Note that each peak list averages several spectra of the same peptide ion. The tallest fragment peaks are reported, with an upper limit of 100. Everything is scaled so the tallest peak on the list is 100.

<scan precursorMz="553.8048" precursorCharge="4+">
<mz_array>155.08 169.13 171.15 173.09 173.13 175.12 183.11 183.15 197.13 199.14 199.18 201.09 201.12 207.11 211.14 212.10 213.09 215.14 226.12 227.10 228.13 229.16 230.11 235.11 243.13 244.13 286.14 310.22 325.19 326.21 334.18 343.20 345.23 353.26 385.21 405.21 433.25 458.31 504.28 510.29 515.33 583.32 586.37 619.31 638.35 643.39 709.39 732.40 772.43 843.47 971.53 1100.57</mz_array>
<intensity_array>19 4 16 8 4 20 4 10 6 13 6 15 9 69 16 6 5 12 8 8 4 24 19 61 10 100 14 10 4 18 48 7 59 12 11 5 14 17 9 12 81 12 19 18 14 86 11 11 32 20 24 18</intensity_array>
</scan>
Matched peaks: 643.39 [y(7)] | 515.33 [y(5)] | 207.11 [a(2)] | 235.11 [b(2)] | 345.23 [y(3)] | 334.18 [b(3)] | 772.43 [y(8)] | 971.53 [y(11)] | 175.12 [y(1)] | 843.47 [y(9)] | 155.08 [internal-PG] | 586.37 [y(6)] | 619.31 [b(6)] | 1100.57 [y(12)] | 458.31 [y(4)] | 171.15 [internal-VV-CO] | 211.14 [internal-IP] | 201.09 [internal-AE] | 433.25 [b(4)] | 286.14 [internal-VAD] | 199.14 [internal-VV] | 510.29 [internal-PGLIE] | 215.14 [internal-IE-CO] | 385.21 [internal-VVAD] | 732.40 [b(7)] | 243.13 [internal-IE] | 183.15 [internal-IP-CO] | 504.28 [b(5)] | 173.09 [internal-AE-CO] | 228.13 [internal-GLG]
Sequence: SFVVADIPGLIEGAAEGAGLGIR
Confidence: almost certain, 99%
Formula: C99H162N26O31 | Calculated monoisotopic mass: 2211.1899 Da | Explained intensity: 72%

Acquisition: Sample species: Escherichia coli. Acquired with HCD fragmentation.